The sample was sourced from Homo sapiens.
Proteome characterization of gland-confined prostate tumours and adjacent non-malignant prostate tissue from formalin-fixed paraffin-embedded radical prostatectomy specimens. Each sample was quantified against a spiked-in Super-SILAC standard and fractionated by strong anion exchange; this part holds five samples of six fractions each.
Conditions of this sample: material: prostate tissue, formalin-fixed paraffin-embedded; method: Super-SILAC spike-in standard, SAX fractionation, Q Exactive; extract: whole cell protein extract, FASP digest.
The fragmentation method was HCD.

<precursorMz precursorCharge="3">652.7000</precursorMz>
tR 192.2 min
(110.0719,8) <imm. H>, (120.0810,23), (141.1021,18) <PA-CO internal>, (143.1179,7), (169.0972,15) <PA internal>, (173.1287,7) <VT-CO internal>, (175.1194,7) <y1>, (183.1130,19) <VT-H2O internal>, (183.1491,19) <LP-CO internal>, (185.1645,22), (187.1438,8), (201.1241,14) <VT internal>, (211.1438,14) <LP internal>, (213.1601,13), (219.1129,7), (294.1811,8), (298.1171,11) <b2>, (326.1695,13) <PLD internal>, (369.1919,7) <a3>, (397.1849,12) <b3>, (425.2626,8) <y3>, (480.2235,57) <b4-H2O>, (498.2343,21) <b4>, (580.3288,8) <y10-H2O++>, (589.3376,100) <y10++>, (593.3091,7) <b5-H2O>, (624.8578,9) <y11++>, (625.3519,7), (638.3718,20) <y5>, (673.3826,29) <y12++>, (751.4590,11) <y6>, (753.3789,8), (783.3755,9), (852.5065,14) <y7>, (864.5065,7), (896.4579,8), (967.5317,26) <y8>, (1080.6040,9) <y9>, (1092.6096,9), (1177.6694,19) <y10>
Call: [-17.0265]-QWVTLPAPLDTINVHLR (prob. 90%)
Mods: cyclisation to pyroglutamate on the N-terminus; Elemental formula: C91H142N24O24; Theoretical neutral mass: 1955.0629 Da; Intensity explained: 79%; Bonds covered: 13 of 16; Protein match: Lysosomal alpha-glucosidase (GAA, P10253); Taxon: Homo sapiens; Order not shown by the fragments: Q1-W2, N13-V14, H15-L16